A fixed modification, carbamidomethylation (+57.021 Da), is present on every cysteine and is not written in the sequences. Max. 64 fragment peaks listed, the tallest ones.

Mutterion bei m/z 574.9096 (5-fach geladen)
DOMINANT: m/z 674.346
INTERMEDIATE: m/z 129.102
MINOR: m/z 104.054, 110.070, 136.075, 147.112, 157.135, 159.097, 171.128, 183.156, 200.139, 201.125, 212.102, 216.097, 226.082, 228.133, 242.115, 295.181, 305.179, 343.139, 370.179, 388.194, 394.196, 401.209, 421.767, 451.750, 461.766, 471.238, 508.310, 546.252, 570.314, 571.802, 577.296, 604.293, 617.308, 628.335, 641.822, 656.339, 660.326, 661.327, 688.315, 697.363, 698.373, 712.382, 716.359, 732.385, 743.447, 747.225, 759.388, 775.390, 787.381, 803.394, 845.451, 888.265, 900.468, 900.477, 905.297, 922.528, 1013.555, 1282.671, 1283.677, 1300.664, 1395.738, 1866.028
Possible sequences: {"ALNDHHVLLEGTLLKPNMVTPGSQSAK": "90%"}
Molecular formula: C125H208N36O39S; Calculated mass: 2869.5120 Da; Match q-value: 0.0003; Protein: Fructose-bisphosphate aldolase (E5676_scaffold202G001050, A0A5D3C653); Location: 211-237; Species: Cucumis melo; Measured neutral mass: 2869.512 Da
Peaks accounted for: y_1 = 147.112; y_3 = 305.179; y_6 = 577.296; y_7 = 674.346; y_8 = 775.390; y_8^2 = 388.194; b_6 = 688.315; b_7 = 787.381; b_7^2 = 394.196; b_8 = 900.468; b_9 = 1013.555; b_10^2 = 571.802; b_12 = 1300.664; b_17 = 1866.028; b_24^2 = 1283.677; y_1-H2O = 129.102; y_2-H2O = 200.139; y_2-NH3 = 201.125; y_7-H2O = 656.339; b_12-H2O = 1282.671; b_12-H2O^2 = 641.822; b_13-H2O = 1395.738; b_13-H2O^2 = 698.373; a_2 = 157.135; a_6 = 660.326; a_7 = 759.388; int(PN) = 212.102; int(SQ) = 216.097; int(LN) = 228.133; int(PGS) = 242.115; int(KPNM) = 471.238; Imm-M = 104.054; Imm-H = 110.070

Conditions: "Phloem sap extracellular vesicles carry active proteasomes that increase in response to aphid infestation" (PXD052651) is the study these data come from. The sample was prepared from Cucumis melo var. momordica. Experimental condition: material: phloem sap extracellular vesicles. Digestion of the proteins employed trypsin. The mass spectrometer used for acquisition was TripleTOF 5600.